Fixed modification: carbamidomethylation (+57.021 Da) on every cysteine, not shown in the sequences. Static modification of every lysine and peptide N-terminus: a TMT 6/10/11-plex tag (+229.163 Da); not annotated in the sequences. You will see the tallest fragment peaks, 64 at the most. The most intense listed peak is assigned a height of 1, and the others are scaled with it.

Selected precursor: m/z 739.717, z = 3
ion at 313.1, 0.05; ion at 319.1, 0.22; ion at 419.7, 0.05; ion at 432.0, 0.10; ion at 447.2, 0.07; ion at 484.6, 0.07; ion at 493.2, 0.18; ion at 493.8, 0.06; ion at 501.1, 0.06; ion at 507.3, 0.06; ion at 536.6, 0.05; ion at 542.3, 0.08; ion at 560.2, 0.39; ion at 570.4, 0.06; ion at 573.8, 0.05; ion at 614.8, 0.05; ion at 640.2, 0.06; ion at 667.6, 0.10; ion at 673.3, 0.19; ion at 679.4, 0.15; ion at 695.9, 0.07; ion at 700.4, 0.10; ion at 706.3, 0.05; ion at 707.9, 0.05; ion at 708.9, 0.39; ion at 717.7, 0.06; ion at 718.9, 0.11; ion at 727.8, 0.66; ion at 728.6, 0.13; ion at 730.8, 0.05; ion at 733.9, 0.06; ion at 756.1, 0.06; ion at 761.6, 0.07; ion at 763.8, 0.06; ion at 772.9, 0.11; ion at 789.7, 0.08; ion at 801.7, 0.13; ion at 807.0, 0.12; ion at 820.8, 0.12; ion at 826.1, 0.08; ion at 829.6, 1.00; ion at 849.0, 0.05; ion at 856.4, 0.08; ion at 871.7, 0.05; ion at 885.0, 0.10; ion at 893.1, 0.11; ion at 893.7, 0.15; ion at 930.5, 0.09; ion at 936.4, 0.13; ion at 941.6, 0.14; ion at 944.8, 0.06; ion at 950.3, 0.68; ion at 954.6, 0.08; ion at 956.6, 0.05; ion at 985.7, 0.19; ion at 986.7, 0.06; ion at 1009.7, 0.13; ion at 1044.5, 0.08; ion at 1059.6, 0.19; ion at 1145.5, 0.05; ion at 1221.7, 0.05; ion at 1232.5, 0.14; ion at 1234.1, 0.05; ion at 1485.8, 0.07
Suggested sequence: ASLLQNESTNEQLQIHY [0.99]
Share of listed intensity explained: 50%; Cleavages seen: 11 of 16; Source protein: COP9 signalosome complex subunit 4 (COPS4, Q9BT78); Location: 171-187; Organism: Homo sapiens; Residues the ladder does not order: A1-L3, L4-N6, H16-Y17
Peaks accounted for:
y2: 319.1
y3: 432.0
b7^2: 493.2
b3: 501.1
y4-H2O: 542.3
y4: 560.2
y5: 673.3
b11^2: 708.9
b12-H2O^2: 763.8
b12^2: 772.9
b13^2: 829.6
b6: 856.4
b14^2: 893.7
y7: 930.5
b15^2: 950.3
b16-H2O^2: 1009.7
y8: 1044.5
y9: 1145.5
y10: 1232.5

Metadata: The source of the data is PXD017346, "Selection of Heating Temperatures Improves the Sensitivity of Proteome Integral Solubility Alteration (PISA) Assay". Sample species: Homo sapiens. Sample conditions: material: cell line lysate. Digestion protease: trypsin. Fragmentation: CID; instrument: Orbitrap Fusion. MS2 resolution: low (0.5 m/z tolerance).